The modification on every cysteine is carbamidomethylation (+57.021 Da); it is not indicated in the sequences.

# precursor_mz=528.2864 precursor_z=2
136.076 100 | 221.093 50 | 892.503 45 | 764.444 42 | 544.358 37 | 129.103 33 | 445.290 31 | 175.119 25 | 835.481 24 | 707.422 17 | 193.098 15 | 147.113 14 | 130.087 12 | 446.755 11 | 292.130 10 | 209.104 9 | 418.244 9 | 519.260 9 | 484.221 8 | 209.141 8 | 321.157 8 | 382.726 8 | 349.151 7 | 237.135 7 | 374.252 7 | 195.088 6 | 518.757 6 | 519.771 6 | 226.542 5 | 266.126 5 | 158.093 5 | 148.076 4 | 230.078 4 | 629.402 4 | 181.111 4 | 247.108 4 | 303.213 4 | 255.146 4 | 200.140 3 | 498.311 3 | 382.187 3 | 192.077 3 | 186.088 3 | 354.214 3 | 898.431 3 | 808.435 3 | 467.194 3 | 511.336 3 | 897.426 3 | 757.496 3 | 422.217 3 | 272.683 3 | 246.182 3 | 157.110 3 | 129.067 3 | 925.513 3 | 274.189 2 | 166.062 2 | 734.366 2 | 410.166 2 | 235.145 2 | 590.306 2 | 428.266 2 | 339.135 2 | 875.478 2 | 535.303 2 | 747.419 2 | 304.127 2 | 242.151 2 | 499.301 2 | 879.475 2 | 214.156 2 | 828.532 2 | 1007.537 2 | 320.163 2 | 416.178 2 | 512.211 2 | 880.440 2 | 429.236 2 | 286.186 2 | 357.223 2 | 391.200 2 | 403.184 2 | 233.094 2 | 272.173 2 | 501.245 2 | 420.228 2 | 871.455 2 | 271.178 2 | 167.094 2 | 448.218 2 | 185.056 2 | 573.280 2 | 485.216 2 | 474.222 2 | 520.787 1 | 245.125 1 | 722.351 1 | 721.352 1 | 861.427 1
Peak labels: y1 +R at 175.119 | y2 +K at 303.213 | y3 +A at 374.252 | y4 +A at 445.290 | y5 +V at 544.358 | y5^2+ at 272.683 | y6 +Y at 707.422 | y6^2+ at 354.214 | y7 +G at 764.444 | y7^2+ at 382.726 | y8 +A at 835.481 | y8^2+ at 418.244 | y9 +G at 892.503 | y9^2+ at 446.755 | b2 +YG at 221.093 | b3 +A at 292.130 | b4 +G at 349.151 | b5 +Y at 512.211 | y1-18 at 157.110 | y1-17 at 158.093 | y2-17 at 286.186 | y3-17 at 357.223 | y4-17 at 428.266 | y7-17 at 747.419 | y9-17 at 875.478 | a2 at 193.098 | a4 at 321.157 | a5 at 484.221 | parent-17^2+ at 519.771 | internal GA at 129.067 | internal GAG at 186.088 | internal AK at 200.140 | internal VAA at 242.151 | internal AAK at 271.178 | internal GYV at 320.163 | internal AGYV at 391.200 | imm(Y) at 136.076
Best hit: YGAGYVAAKR
Posterior probability: 99%
Modified residues: none
Molecular formula: C48H74N14O13
Calculated mass: 1054.5560 Da
Precursor mass error: +2.1 ppm
Bonds covered: 9 of 9
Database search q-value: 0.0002
Source protein: GTPase (Ferpe_0985, H9UC52)
Measured neutral mass: 1054.558 Da

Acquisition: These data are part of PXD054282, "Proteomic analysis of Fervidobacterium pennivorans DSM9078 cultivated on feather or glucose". The sample was prepared from Fervidobacterium pennivorans DSM 9078. Conditions of this sample: strain: DSM 9078; genome: CP003260. The digesting enzyme was trypsin. The instrument in this experiment was Orbitrap Exploris 480.